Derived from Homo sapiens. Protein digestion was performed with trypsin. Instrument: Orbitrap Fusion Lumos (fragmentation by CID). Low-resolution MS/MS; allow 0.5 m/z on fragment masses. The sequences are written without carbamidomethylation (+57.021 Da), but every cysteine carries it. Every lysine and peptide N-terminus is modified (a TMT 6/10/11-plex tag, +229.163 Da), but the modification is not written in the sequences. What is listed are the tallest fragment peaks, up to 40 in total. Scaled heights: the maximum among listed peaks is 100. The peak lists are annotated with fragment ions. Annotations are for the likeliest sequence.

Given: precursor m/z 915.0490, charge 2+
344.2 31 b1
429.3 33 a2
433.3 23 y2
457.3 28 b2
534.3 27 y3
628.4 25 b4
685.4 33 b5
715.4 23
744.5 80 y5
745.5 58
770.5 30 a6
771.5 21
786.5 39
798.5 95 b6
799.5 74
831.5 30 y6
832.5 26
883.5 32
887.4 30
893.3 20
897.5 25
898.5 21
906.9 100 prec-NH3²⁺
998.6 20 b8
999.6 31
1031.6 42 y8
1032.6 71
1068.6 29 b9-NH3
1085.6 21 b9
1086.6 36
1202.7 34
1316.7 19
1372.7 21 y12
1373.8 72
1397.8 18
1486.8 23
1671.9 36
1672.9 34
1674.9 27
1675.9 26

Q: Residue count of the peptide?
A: 14 residues in total.

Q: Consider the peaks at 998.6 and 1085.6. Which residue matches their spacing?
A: gap=87.0; residue=serine (S); residue mass=87.0

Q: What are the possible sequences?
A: NIGNGIISSPLTGK
Certainty: confident

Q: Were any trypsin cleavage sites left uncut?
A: Missed cleavages: none.

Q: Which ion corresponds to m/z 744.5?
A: The signal at m/z 744.5 corresponds to y5, namely the last 5 residues (PLTGK), charge 1+.

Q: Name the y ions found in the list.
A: y2, y3, y5, y6, y8 and y12.